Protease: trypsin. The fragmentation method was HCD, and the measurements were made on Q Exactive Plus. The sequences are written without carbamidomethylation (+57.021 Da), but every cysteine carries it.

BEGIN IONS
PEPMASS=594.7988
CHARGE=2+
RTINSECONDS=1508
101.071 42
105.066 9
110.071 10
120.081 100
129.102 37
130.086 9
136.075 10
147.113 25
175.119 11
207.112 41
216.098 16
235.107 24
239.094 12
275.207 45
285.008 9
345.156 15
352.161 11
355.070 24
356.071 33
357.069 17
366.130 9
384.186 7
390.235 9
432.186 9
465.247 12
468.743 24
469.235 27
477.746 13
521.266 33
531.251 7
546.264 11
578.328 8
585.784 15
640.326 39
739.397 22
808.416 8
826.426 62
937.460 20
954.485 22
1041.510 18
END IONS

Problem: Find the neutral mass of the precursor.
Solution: It is 1187.583 Da, since (m/z − 1.00728) × 2 gives that value.

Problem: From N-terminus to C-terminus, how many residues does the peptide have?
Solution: 10 amino acid residues.

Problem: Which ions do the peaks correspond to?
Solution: {"147.113": "y1 +K", "275.207": "y2 +K", "390.235": "y3 +D", "640.326": "y5 +SY", "739.397": "y6 +V", "826.426": "y7 +S", "954.485": "y8 +Q", "477.746": "y8^2+", "1041.510": "y9 +S", "521.266": "y9^2+", "235.107": "b2 +FS", "129.102": "y1-H2O", "130.086": "y1-NH3", "808.416": "y7-H2O", "937.460": "y8-NH3", "468.743": "y8-H2O^2+", "469.235": "y8-NH3^2+", "345.156": "b3-H2O", "432.186": "b4-H2O", "531.251": "b5-H2O", "207.112": "a2", "585.784": "precursor-H2O^2+", "216.098": "int SQ", "366.130": "int SYD", "101.071": "Imm-Q", "120.081": "Imm-F", "136.075": "Imm-Y"}

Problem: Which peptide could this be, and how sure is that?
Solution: FSQSVSYDKK
Assignment confidence: very high